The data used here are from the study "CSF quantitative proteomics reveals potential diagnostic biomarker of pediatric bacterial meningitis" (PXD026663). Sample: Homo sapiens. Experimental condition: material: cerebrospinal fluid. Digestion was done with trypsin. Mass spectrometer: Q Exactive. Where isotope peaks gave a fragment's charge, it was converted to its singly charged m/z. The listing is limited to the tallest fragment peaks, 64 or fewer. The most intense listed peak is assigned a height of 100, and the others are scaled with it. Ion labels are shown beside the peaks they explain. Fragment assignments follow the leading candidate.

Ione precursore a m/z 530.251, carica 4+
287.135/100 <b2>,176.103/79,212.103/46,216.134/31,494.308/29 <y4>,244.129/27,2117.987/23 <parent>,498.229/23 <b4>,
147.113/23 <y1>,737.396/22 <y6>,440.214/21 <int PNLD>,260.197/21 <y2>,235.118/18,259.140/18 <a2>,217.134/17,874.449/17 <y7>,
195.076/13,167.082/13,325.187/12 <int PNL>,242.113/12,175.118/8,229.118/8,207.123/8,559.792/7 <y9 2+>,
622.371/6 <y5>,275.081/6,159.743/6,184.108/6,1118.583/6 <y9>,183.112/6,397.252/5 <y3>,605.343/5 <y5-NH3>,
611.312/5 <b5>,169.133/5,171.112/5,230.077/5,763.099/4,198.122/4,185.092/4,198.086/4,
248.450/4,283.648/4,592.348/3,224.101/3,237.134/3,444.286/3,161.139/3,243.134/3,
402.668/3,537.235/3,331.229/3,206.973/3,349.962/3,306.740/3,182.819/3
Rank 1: [+57.0215]-TQPNLDNC[+57.0215]PFHDQPHLK (moderate)